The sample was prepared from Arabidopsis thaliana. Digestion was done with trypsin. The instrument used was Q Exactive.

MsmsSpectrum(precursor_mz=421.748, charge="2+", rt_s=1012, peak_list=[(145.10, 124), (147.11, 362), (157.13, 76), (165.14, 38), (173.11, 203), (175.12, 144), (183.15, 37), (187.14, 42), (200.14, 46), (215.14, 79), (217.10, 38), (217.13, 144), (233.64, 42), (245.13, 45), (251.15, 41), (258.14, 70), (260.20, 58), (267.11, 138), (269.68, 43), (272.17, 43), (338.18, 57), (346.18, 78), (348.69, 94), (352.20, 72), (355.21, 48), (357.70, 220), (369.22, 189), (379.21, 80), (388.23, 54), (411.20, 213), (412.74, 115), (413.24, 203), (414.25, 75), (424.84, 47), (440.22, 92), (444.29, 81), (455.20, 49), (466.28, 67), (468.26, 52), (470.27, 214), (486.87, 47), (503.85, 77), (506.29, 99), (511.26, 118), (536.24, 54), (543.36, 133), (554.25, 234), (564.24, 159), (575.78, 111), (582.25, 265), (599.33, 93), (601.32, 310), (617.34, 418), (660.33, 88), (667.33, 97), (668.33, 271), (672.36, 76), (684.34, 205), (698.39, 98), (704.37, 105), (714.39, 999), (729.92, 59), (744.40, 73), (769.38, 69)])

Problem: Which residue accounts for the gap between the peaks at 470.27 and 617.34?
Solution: Difference 147.07, in line with phenylalanine (F) (residue mass 147.07).

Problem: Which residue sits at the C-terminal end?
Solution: R, that is, arginine.

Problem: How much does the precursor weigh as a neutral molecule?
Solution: 841.481 Da = 2 × (m/z − 1.00728).

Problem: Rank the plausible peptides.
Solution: {"KPFTPPR": "99%"}

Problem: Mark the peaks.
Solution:
* 175.12 = y1+
* 272.17 = y2+
* 369.22 = y3+
* 470.27 = y4+
* 617.34 = y5+
* 714.39 = y6+
* 357.70 = y6++
* 352.20 = y3-NH3+
* 599.33 = y5-H2O+
* 348.69 = y6-H2O++
* 355.21 = b3-H2O+
* 412.74 = parent-H2O++
* 413.24 = parent-NH3++